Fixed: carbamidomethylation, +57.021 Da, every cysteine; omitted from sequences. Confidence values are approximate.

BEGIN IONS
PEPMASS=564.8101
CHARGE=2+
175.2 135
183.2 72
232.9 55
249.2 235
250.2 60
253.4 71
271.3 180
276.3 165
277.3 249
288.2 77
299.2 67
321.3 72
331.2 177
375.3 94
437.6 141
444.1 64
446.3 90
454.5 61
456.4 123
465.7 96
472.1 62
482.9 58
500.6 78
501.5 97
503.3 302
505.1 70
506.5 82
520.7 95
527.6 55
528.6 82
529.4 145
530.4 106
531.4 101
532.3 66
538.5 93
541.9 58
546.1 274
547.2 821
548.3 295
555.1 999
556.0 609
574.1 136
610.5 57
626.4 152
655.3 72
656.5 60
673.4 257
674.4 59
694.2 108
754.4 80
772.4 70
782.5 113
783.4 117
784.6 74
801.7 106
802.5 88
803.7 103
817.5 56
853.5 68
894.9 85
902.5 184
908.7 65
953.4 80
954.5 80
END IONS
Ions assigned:
175.2 → y1
276.3 → y2
375.3 → y3
446.3 → y4
456.4 → b5 or y9-H2O++
503.3 → y5
574.1 → y6
626.4 → b7
656.5 → y7-NH3
673.4 → y7
674.4 → y7 iso1
754.4 → b9
783.4 → y8-H2O
801.7 → y8
853.5 → b10
Peptide candidates:
* GAAQQVAGAVTR	almost certain
PTMs: none | Molecular formula: C46H81N17O16 | Calculated monoisotopic mass: 1127.6047 Da | Error: +0.8 ppm | Cleavages seen: 8 of 11 | Protein match: Stress protein DDR48 (M408DRAFT_26099, A0A0C2X8I6) | Protein positions: 329-340 | Neutral mass: 1127.606 Da | Order not fixed by the main ion series: G1-Q4

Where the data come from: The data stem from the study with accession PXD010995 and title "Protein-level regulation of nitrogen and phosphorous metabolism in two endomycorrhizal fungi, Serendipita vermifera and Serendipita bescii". Sample origin: Serendipita vermifera MAFF 305830. Enzyme used for proteolysis: trypsin. The fragment scans are low resolution (about ±0.5 m/z).